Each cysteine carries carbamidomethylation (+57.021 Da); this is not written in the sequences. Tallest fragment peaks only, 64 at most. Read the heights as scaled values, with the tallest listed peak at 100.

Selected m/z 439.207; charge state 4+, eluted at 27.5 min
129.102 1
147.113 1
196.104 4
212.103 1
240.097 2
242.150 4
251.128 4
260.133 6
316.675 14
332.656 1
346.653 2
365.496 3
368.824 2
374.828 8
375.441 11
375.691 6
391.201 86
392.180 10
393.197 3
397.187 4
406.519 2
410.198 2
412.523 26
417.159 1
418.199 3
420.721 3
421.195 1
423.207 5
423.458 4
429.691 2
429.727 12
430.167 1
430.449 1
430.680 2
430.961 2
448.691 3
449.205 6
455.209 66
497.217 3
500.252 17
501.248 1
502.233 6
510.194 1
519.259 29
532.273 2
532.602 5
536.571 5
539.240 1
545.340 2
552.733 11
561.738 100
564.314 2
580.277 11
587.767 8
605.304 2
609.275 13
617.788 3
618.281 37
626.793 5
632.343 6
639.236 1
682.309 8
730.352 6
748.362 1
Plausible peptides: {"EKEDAHADPEIQPM(ox)K": 0.99}
Modified residues: oxidation on M14 | Molecular formula: C73H116N20O28S | Theoretical neutral mass: 1752.7989 Da | Bonds covered: 6 of 14 | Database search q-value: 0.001 | Source protein: Neuronal cell adhesion molecule (Nrcam, Q810U4) | Protein positions: 1154-1168 | Organism: Mus musculus | Stretches of unproven order: E1-D8, P13-M14
Peaks accounted for: y1-H2O = 129.10, y1 = 147.11, y3++ = 196.10, int(IQ) = 242.15, y4++ = 260.13, y5++ = 316.68, b6-H2O++ = 346.65, b10+++ = 374.83, y3 = 391.20, b11+++ = 412.52, y7-H2O++ = 420.72, prec-CH4SO++++ = 423.21, prec-CH4SO++++ isotope = 423.46, y7++ = 429.73, b8++ = 448.69, b12+++ = 455.21, b9++ = 497.22, y4-H2O = 501.25, y4-NH3 = 502.23, y4 = 519.26, b14+++ = 536.57, b10-H2O++ = 552.73, b10++ = 561.74, b11-H2O++ = 609.28, b11++ = 618.28, y5 = 632.34, b12++ = 682.31

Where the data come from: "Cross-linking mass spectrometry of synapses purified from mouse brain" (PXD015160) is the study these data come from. The analysed material came from Mus musculus. Synaptosomes cross-linked with 1 mM DSSO, urea denaturation, DTT/iodoacetamide, Lys-C and trypsin digestion, C18 desalting, SCX fractionation; C18 reversed-phase LC, Orbitrap Fusion CID-MS2-MS3-ETD-MS2. Digest: trypsin. Fragmentation by CID; spectra measured on LTQ Orbitrap.